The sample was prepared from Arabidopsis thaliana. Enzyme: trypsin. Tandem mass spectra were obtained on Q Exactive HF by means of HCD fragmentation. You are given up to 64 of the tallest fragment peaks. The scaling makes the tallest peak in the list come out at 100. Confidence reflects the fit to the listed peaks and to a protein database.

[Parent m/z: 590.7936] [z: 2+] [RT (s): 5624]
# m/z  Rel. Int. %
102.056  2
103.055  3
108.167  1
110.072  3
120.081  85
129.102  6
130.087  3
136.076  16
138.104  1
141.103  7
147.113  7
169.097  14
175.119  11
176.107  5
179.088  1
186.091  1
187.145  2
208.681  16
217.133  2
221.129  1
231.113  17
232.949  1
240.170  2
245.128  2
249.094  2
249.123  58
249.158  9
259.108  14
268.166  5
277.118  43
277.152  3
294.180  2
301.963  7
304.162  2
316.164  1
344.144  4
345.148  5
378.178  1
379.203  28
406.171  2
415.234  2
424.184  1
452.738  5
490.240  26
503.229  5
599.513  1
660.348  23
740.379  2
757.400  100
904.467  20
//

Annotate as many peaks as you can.
- y1, 175.12
- y2, 304.16
- y3, 490.24
- y5, 660.35
- y6, 757.40
- y6 2+, 379.20
- y7, 904.47
- y7 2+, 452.74
- b2, 277.12
- b3, 424.18
- y6-NH3, 740.38
- b2-H2O, 259.11
- b4-H2O, 503.23
- a1, 102.06
- a2, 249.12
- int PA-CO, 141.10
- int PA, 169.10
- int FP-CO, 217.13
- int FP, 245.13
- int PAV, 268.17
- int FPA, 316.16
- int FPAV, 415.23
- imm(F), 120.08

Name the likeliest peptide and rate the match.
EFFPAVWER (0.99)

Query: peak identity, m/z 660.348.
Ion: y5. m/z: 660.348. Corresponds to the last 5 residues (AVWER), charge 1+.